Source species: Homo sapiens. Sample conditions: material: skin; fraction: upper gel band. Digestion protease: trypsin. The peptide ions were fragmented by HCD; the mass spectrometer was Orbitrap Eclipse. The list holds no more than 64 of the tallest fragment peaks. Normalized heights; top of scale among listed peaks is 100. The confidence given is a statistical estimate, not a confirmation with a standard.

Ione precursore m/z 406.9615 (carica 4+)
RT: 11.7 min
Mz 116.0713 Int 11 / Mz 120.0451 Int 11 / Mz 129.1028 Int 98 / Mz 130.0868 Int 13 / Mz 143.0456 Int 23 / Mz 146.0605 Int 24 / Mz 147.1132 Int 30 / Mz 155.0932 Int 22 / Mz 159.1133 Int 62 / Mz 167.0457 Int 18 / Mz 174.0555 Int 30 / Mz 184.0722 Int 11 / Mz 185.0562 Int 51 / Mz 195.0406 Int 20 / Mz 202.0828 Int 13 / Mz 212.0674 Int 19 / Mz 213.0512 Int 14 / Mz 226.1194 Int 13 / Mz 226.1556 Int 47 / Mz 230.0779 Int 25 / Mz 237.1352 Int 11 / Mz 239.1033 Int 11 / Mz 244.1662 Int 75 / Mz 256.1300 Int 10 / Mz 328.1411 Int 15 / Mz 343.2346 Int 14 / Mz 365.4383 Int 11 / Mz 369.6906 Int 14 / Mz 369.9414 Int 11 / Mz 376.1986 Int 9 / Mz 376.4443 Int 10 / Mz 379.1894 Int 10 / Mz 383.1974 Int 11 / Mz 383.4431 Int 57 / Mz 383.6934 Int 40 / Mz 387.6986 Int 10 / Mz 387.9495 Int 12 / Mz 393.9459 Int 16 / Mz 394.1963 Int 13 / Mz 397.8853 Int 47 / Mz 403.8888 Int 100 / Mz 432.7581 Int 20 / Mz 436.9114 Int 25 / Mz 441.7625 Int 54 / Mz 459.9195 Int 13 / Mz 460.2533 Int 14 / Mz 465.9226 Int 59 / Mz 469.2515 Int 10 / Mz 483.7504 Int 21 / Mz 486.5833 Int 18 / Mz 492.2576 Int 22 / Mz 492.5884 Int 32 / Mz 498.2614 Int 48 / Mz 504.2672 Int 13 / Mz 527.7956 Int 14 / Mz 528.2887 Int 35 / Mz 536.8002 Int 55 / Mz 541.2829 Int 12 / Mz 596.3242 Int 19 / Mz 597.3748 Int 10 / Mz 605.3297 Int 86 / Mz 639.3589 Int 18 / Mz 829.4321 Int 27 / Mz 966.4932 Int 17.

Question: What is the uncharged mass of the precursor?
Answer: M = (m/z − 1.00728) × 4 = 1623.817 Da.

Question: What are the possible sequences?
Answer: DNSVHW(+3.99)ERPQKPK (0.90)

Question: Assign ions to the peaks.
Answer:
129.1028 → y1-18
130.0868 → y1-17
147.1132 → y1
202.0828 → a2
212.0674 → b2-18
213.0512 → b2-17
226.1556 → y2-18
230.0779 → b2
244.1662 → y2
403.8888 → y9(3+)
432.7581 → y7-18(2+)
436.9114 → y10(3+)
441.7625 → y7(2+)
465.9226 → y11(3+)
527.7956 → y8-18(2+)
528.2887 → y8-17(2+)
536.8002 → y8(2+)
596.3242 → y9-18(2+)
597.3748 → y5
605.3297 → y9(2+)